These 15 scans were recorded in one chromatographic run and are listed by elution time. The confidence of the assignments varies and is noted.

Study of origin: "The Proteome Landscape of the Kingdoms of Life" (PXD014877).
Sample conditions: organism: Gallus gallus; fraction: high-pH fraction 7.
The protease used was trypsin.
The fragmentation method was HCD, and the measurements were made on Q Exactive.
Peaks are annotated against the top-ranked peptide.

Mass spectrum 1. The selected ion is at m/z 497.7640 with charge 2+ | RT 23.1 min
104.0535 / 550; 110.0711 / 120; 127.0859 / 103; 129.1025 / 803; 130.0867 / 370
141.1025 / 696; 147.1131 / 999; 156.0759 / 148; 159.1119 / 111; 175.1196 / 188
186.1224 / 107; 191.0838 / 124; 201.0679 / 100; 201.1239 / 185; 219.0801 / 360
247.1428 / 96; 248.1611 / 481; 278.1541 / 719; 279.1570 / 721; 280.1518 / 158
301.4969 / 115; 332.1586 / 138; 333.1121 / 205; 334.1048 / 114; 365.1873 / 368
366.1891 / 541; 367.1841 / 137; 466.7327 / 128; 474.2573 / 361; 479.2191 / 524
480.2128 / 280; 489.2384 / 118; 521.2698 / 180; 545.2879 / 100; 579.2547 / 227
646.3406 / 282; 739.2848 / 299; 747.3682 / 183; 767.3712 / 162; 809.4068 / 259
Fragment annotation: 147.1131 -> y1 | 129.1025 -> y1-H2O | 248.1611 -> y2 | 130.0867 -> y1-NH3 | 365.1873 -> b6-H2O++ | 474.2573 -> y4 | 646.3406 -> y6 | 809.4068 -> y7 | 747.3682 -> b6 | 521.2698 -> b4 | 332.1586 -> b2-NH3 | 545.2879 -> y5
Rank 1: K[Carbamidomethyl]YTAPETK (confidence 0.85); or [Carbamidomethyl]-KYTAPETK (confidence 0.05)
The site of the modification is ambiguous.

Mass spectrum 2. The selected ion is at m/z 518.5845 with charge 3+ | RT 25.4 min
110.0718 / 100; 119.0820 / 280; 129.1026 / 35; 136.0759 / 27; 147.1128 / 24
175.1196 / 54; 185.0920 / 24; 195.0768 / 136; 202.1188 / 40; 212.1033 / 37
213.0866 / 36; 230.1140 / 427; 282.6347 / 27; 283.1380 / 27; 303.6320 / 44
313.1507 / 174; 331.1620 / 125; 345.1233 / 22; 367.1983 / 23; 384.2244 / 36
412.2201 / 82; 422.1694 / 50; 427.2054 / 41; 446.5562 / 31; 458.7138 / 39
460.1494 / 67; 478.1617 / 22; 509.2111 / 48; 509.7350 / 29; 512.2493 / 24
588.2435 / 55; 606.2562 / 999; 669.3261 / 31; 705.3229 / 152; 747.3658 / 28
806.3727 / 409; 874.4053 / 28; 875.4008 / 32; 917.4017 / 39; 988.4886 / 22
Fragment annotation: -
Rank 1: unidentified

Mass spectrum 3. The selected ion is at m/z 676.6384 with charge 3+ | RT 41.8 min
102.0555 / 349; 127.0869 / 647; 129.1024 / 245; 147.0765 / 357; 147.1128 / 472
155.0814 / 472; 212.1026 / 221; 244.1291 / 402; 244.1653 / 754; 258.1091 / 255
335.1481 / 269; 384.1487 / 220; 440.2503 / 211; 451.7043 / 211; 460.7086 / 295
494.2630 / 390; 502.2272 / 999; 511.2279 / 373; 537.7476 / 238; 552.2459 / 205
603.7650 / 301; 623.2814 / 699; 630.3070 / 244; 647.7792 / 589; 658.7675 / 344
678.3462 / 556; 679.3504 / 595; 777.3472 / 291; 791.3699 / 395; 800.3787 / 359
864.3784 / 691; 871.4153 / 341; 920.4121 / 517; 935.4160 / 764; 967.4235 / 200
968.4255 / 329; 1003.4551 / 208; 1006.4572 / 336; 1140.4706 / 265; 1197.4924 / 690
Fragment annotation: 502.2272 -> b10-H2O++ | 935.4160 -> y8 | 244.1653 -> y2 | 623.2814 -> b6 | 864.3784 -> y7 | 920.4121 -> b9 | 147.1128 -> y1 | 244.1291 -> int(TAA) | 791.3699 -> b8 | 511.2279 -> b10++ | 800.3787 -> y7-CH4SO | 102.0555 -> imm(E) | 871.4153 -> y8-CH4SO | 1006.4572 -> y9 | 460.7086 -> b9++ | 777.3472 -> y6 | 258.1091 -> int(EQ) | 129.1024 -> y1-H2O | 630.3070 -> y5 | 537.7476 -> b11-H2O++ | 212.1026 -> b4++ | 451.7043 -> b9-H2O++ | 1003.4551 -> b10-H2O | 552.2459 -> b5
Rank 1: TPSHEAPAETAASM[Oxidation]EQEPK isolated at M+1 (confidence 0.99)

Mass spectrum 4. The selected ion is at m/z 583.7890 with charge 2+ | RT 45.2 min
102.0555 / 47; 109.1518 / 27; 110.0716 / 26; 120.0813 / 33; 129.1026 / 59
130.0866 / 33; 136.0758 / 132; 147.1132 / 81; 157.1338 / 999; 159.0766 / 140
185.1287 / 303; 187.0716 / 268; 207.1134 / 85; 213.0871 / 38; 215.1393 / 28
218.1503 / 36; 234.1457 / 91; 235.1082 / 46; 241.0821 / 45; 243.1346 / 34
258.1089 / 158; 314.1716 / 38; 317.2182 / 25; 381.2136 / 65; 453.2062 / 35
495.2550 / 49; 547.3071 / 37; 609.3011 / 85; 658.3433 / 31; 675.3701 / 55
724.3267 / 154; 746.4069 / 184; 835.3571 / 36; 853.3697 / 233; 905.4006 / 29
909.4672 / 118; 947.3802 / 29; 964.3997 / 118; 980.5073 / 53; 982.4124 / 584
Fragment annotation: 187.0716 -> b2 | 746.4069 -> y7 | 258.1089 -> b3 | 159.0766 -> a2 | 136.0758 -> imm(Y) | 909.4672 -> y8 | 147.1132 -> y1 | 129.1026 -> y1-H2O | 675.3701 -> y6 | 980.5073 -> y9 | 102.0555 -> imm(E) | 547.3071 -> y5 | 218.1503 -> y2 | 130.0866 -> y1-NH3 | 658.3433 -> y6-NH3 | 317.2182 -> y3
Rank 1: DAAYAQTEVAK (confidence 0.99)

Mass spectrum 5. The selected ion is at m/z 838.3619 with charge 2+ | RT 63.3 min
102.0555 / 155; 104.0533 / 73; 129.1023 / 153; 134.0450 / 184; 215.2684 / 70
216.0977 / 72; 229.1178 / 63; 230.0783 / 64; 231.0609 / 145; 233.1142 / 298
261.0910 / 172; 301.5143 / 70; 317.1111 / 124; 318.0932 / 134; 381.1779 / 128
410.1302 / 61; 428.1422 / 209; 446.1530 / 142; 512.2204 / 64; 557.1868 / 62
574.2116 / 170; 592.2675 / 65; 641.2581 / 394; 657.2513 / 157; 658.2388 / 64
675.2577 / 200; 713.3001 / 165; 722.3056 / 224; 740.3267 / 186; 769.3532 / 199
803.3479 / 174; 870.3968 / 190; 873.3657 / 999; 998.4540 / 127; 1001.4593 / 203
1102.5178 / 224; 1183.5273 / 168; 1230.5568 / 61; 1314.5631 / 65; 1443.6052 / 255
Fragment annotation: 873.3657 -> y8 | 641.2581 -> int(PPGEME) | 233.1142 -> y2 | 1443.6052 -> b13 | 722.3056 -> b13++ | 1102.5178 -> y10 | 428.1422 -> b4-H2O | 1001.4593 -> y9 | 675.2577 -> b6 | 134.0450 -> y1 | 803.3479 -> b7 | 261.0910 -> int(EM) | 574.2116 -> b5 | 1183.5273 -> b11 | 713.3001 -> b13-H2O++ | 657.2513 -> b6-H2O | 102.0555 -> imm(E) | 231.0609 -> b2 | 446.1530 -> b4 | 318.0932 -> b3 | 381.1779 -> int(PPGE) | 104.0533 -> imm(M) | 216.0977 -> int(SQ) | 592.2675 -> b11++ | 1314.5631 -> b12 | 512.2204 -> int(PPGEM) | 658.2388 -> b6-NH3 | 229.1178 -> int(EV) | 557.1868 -> b5-NH3 | 1230.5568 -> y11
Rank 1: DN[Deamidated]SQQTKPPGEMEVD (confidence 0.90); or DNSQ[Deamidated]QTKPPGEMEVD (confidence 0.05)
The site of the modification is ambiguous.

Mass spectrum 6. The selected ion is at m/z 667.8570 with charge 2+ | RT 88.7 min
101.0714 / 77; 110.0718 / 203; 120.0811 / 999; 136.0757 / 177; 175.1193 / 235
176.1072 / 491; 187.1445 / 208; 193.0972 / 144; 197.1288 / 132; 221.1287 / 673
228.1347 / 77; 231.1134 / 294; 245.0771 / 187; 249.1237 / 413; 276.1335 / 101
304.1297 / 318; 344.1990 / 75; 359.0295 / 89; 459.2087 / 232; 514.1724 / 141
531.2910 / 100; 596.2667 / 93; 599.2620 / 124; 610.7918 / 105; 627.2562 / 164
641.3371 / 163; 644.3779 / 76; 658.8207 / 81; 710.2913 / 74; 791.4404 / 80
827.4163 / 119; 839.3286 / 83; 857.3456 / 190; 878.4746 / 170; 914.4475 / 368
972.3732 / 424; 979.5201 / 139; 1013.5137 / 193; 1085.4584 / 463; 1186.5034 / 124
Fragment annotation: 120.0811 -> imm(F) | 878.4746 -> y8 | 979.5201 -> y9 | 531.2910 -> y5 | 791.4404 -> y7 | 228.1347 -> b2 | 101.0714 -> imm(Q) | 644.3779 -> y6
Rank 1: LNQTSFITTRPG (confidence 0.95)

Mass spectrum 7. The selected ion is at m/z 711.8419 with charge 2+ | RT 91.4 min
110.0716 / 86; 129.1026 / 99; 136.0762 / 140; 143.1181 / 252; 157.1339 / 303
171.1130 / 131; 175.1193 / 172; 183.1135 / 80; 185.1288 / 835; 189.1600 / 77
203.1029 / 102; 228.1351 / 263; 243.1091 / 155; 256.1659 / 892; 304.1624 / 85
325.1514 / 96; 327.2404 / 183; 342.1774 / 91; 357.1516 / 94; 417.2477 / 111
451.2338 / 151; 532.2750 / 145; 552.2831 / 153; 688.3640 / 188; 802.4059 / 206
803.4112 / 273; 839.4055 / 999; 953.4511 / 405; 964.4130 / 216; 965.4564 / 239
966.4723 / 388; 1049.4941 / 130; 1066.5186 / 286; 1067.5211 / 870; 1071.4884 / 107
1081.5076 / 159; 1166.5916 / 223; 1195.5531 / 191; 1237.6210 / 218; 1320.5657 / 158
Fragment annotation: 839.4055 -> y6 | 953.4511 -> y7 | 228.1351 -> b2 | 1195.5531 -> y9 | 175.1193 -> y1 | 1081.5076 -> y8 | 552.2831 -> y4 | 451.2338 -> y3 | 325.1514 -> b3-NH3 | 357.1516 -> int(NNQ) | 342.1774 -> b3 | 304.1624 -> y2
Rank 1: LNNQNPW[Trp->Kynurenin]TFER (confidence 0.90)

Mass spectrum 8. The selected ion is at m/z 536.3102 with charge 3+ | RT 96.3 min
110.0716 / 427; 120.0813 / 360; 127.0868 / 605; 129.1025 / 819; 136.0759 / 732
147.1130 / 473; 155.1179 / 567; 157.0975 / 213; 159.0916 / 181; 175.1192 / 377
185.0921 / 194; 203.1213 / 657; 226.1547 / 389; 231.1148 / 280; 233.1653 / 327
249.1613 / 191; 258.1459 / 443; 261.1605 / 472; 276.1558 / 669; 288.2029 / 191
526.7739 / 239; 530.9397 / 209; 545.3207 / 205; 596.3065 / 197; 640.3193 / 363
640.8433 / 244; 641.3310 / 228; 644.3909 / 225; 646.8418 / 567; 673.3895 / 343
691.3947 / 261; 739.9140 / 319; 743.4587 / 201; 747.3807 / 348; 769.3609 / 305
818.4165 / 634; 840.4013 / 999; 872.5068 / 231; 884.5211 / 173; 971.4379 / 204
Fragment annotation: 129.1025 -> y1-H2O | 147.1130 -> y1 | 226.1547 -> b2 | 673.3895 -> y6 | 739.9140 -> y13++ | 691.3947 -> y12++
Rank 1: KPPTK[Carbamidomethyl]DPLADLNIK (confidence 0.35); or something unlisted (confidence 0.65)

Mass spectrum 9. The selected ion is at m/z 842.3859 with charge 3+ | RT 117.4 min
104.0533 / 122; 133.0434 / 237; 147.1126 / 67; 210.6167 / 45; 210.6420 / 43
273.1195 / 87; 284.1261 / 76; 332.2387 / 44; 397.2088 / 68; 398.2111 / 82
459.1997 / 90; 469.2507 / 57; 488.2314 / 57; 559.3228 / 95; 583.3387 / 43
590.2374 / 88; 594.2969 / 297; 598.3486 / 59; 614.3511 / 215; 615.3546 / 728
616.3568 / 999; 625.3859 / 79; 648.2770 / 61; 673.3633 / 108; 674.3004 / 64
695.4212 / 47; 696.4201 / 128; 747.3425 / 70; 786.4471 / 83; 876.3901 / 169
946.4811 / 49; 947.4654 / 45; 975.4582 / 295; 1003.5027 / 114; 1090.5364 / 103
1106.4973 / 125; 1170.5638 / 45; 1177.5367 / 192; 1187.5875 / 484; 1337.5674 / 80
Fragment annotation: 1187.5875 -> y12 | 594.2969 -> y12++ | 975.4582 -> b8 | 133.0434 -> imm(C(cam)) | 1177.5367 -> b10 | 876.3901 -> b7 | 1106.4973 -> b9 | 104.0533 -> imm(M) | 1003.5027 -> y10 | 673.3633 -> y7 | 1090.5364 -> y11 | 559.3228 -> y6 | 786.4471 -> y8 | 1337.5674 -> b11 | 747.3425 -> b6 | 147.1126 -> y1 | 648.2770 -> b5 | 488.2314 -> b8++ | 946.4811 -> y9 | 1170.5638 -> y12-NH3 | 947.4654 -> a8
Rank 1: SPYHYVEVMAC[Carbamidomethyl]PSGC[Carbamidomethyl]LNGGGQIK isolated at M+1 (confidence 0.99)

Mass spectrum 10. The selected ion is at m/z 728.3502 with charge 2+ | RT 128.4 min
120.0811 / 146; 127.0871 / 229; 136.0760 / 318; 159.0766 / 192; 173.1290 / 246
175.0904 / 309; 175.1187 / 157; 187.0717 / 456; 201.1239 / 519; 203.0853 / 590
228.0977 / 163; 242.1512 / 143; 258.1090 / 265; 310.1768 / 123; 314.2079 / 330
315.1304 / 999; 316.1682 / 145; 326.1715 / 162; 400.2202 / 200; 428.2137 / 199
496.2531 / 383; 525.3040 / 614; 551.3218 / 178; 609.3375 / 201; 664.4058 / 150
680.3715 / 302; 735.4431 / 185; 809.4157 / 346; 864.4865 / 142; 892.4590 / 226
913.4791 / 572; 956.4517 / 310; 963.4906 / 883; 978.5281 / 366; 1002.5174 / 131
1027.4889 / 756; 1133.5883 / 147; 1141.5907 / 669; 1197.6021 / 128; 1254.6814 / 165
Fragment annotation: 315.1304 -> b4 | 963.4906 -> y9-CH4SO | 1027.4889 -> y9 | 187.0717 -> b2 | 496.2531 -> y4 | 809.4157 -> y7 | 136.0760 -> imm(Y) | 956.4517 -> y8 | 680.3715 -> y6 | 258.1090 -> b3 | 892.4590 -> y8-CH4SO | 609.3375 -> y5 | 400.2202 -> a5 | 428.2137 -> b5 | 159.0766 -> a2 | 175.1187 -> y1 | 242.1512 -> int(AGI) | 1197.6021 -> y11
Rank 1: DAAGIAM[Oxidation]EAISYAR isolated at M+1 (confidence 0.99)

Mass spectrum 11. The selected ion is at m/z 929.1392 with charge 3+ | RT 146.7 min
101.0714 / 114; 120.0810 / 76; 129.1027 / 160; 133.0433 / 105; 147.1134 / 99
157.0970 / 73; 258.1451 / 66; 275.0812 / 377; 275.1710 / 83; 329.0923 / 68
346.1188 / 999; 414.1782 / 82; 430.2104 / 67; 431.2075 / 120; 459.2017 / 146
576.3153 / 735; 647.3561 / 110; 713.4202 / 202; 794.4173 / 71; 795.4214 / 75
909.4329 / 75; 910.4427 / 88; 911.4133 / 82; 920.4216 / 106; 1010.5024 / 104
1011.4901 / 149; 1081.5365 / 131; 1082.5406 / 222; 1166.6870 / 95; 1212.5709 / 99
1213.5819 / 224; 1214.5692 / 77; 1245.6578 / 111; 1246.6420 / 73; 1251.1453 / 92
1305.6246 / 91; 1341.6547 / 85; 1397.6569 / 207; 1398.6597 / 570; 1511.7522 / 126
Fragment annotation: 713.4202 -> y6 | 129.1027 -> a2 | 101.0714 -> imm(Q) | 133.0433 -> imm(C(cam)) | 147.1134 -> y1 | 1166.6870 -> y11 | 1251.1453 -> y21++ | 1305.6246 -> b11-NH3 | 275.1710 -> y2 | 120.0810 -> imm(F) | 157.0970 -> b2 | 258.1451 -> y2-NH3
Rank 1: GVQGFQDYIEK[Carbamidomethyl]HC[Carbamidomethyl]PSAVVPVELQK (confidence 0.25); or GVQGFQDYIEKH[Carbamidomethyl]C[Carbamidomethyl]PSAVVPVELQK (confidence 0.10); or something unlisted (confidence 0.65)
The site of the modification is ambiguous.

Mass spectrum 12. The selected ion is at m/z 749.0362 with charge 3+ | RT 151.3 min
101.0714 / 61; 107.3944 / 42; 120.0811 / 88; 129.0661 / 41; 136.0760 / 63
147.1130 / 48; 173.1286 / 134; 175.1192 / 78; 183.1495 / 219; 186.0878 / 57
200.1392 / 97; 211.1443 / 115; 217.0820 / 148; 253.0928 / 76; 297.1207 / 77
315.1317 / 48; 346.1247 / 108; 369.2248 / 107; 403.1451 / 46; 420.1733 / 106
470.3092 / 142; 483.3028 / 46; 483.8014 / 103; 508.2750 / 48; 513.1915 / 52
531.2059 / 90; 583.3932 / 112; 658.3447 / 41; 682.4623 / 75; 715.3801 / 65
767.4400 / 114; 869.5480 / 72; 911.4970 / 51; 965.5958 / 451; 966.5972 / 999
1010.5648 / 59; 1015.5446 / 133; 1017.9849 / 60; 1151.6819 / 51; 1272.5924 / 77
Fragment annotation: 183.1495 -> a2 | 1015.5446 -> y9 | 211.1443 -> b2 | 120.0811 -> imm(F) | 1017.9849 -> y17++ | 147.1130 -> y1 | 508.2750 -> y9++
Rank 1: PIIEFEHC[Carbamidomethyl]GFPETLNSNLK (confidence 0.50); or something unlisted (confidence 0.50)

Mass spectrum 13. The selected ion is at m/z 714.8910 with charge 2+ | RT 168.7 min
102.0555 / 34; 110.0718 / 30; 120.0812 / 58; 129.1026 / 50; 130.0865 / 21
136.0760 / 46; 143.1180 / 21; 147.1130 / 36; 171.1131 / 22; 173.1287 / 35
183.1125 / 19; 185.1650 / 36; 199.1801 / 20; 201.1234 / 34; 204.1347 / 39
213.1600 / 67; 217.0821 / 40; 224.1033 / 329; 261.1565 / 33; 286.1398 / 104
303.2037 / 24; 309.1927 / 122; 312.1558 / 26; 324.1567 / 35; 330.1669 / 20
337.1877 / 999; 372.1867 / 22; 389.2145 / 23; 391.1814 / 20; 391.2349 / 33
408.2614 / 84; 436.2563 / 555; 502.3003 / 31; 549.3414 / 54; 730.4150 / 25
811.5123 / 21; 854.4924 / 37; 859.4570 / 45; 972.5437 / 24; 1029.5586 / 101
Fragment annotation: 286.1398 -> b3 | 1029.5586 -> y9 | 129.1026 -> y1-H2O | 859.4570 -> y7 | 147.1130 -> y1 | 102.0555 -> imm(E) | 261.1565 -> y2 | 502.3003 -> y4 | 730.4150 -> y6 | 972.5437 -> y8 | 389.2145 -> y3 | 372.1867 -> y3-NH3 | 130.0865 -> y1-NH3
Rank 1: GDLLGLEEVLQNK isolated at M+1 (confidence 0.90)

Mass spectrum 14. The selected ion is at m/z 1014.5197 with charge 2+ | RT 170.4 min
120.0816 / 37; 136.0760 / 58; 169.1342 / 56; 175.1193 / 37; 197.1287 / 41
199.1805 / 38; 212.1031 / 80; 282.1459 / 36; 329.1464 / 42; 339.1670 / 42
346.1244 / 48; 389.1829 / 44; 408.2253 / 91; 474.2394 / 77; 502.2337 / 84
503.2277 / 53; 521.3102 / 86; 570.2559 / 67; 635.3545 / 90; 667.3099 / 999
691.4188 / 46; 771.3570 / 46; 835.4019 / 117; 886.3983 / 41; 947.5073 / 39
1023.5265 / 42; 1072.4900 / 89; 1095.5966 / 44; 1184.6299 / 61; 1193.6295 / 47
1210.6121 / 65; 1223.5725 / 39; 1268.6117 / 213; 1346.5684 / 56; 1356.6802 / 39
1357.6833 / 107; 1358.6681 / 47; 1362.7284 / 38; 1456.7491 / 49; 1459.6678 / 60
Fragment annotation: 667.3099 -> y6 | 835.4019 -> y8 | 408.2253 -> int(VPNP) | 635.3545 -> int(PNPVIN) | 521.3102 -> int(PNPVI) | 212.1031 -> int(PN) | 570.2559 -> y5 | 136.0760 -> imm(Y) | 169.1342 -> int(VP-CO) | 503.2277 -> int(NPYQ) | 1193.6295 -> b11 | 691.4188 -> b7 | 389.1829 -> int(PYQ) | 339.1670 -> int(PPSG) | 329.1464 -> y2 | 197.1287 -> int(VP) | 1223.5725 -> y11 | 120.0816 -> imm(F) | 282.1459 -> int(PPS)
Rank 1: AVPNPVINPYQPAPPSGYF (confidence 0.60); or AVPNPVLNPYQPAPPSGYF (confidence 0.25); or something unlisted (confidence 0.15)
These differ only by I and L, which have the same mass.

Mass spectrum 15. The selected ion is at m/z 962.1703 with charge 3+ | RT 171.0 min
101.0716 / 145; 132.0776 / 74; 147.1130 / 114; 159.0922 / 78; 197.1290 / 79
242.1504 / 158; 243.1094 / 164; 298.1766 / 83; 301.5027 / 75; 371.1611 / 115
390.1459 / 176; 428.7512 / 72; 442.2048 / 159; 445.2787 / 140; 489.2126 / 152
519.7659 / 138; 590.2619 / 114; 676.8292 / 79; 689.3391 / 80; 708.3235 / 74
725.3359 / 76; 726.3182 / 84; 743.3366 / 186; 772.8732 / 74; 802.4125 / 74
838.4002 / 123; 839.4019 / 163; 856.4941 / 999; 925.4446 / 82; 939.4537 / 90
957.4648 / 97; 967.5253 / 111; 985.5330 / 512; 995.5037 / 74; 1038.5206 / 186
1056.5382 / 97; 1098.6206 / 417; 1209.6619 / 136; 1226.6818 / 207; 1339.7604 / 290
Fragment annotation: 856.4941 -> y8 | 985.5330 -> y9 | 1098.6206 -> y10 | 1339.7604 -> y12 | 1226.6818 -> y11 | 743.3366 -> b7 | 1038.5206 -> b10-H2O | 390.1459 -> int(C[Carbamidomethyl]TQ) | 243.1094 -> b2 | 839.4019 -> b8-NH3 | 442.2048 -> b4 | 242.1504 -> int(LQ) | 489.2126 -> int(VC[Carbamidomethyl]TQ) | 101.0716 -> imm(Q) | 445.2787 -> y4 | 1209.6619 -> y11-NH3 | 838.4002 -> b8-H2O | 147.1130 -> y1 | 967.5253 -> y9-H2O | 957.4648 -> b9 | 1056.5382 -> b10 | 939.4537 -> b9-H2O | 726.3182 -> b7-NH3 | 428.7512 -> y8++
Rank 1: NQQATEAITVC[Carbamidomethyl]TQVLQLEPTNVNALK isolated at M+1 (confidence 0.99)